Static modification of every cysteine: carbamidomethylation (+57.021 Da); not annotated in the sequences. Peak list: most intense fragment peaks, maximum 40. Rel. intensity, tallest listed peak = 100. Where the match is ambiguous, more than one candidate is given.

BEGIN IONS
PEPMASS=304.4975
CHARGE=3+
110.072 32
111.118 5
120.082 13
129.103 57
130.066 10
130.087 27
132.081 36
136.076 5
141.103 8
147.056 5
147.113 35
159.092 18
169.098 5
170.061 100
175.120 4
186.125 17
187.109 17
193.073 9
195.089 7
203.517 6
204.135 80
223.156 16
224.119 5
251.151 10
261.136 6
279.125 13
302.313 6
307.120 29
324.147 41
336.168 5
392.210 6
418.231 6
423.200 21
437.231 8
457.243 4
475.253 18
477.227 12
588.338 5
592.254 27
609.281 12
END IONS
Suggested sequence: WHIGDVGK
ID confidence: 99%
Modified residues: none; Chemical formula: C42H62N12O11; Monoisotopic mass: 910.4661 Da; Matched intensity: 57%; Cleavages seen: 6 of 7; Taxon: Bos taurus
Annotation: y1+ at 147.113 | y2+ at 204.135 | y4+ at 418.231 | y5+ at 475.253 | y6+ at 588.338 | b2+ at 324.147 | b3+ at 437.231 | b5+ at 609.281 | y1-H2O+ at 129.103 | y1-NH3+ at 130.087 | y2-H2O+ at 186.125 | y2-NH3+ at 187.109 | y5-H2O+ at 457.243 | HI-CO internal at 223.156 | HI internal at 251.151 | HIGD internal at 423.200 | imm(H) at 110.072 | imm(W) at 159.092

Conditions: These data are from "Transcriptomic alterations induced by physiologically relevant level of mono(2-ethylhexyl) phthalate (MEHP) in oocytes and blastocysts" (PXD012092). Organism: Bos taurus. The sample was digested using trypsin. The experiment used Q Exactive as its mass spectrometer.